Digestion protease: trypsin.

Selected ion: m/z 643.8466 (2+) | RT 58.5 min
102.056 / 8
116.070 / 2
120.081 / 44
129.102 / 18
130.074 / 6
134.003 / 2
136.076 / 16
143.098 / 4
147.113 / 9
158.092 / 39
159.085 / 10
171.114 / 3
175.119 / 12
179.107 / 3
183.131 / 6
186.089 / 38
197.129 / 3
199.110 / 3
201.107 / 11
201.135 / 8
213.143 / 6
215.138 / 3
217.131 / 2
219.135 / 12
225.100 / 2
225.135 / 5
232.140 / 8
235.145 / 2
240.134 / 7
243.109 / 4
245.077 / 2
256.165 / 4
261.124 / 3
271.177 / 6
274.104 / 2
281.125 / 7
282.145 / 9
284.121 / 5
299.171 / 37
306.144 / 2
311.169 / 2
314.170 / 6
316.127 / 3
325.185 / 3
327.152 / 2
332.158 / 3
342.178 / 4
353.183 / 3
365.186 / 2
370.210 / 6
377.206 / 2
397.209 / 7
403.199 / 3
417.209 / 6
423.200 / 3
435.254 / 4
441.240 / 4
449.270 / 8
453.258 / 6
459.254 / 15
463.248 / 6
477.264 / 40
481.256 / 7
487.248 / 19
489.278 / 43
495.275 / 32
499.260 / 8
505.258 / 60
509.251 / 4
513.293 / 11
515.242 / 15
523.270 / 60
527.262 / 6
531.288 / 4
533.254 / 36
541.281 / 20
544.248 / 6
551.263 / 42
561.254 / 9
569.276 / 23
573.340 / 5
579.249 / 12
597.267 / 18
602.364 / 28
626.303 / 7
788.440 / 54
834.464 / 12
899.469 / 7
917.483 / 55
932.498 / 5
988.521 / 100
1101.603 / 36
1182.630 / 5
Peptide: NALAEWLGTVGR
Reliability: 99%
Modifications: none | Molecular formula: C57H91N17O17 | Theoretical neutral mass: 1285.6779 Da | Mass error: +0.6 ppm | Backbone bonds with an ion: 8 of 11 | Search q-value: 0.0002 | Observed mass: 1285.679 Da | Cleavage: one end was not made by the enzyme | Order taken from the database: N1-A2, G8-V10
Annotation: 175.119 y1; 232.140 y2; 489.278 y5; 602.364 y6; 788.440 y7; 917.483 y8; 988.521 y9; 1101.603 y10; 186.089 b2; 299.171 b3; 370.210 b4; 899.469 y8-H2O; 282.145 b3-NH3; 353.183 b4-NH3; 158.092 a2; 271.177 a3; 171.114 int LG; 256.165 int ALA; 314.170 int LAE; 316.127 int EW; 102.056 imm(E)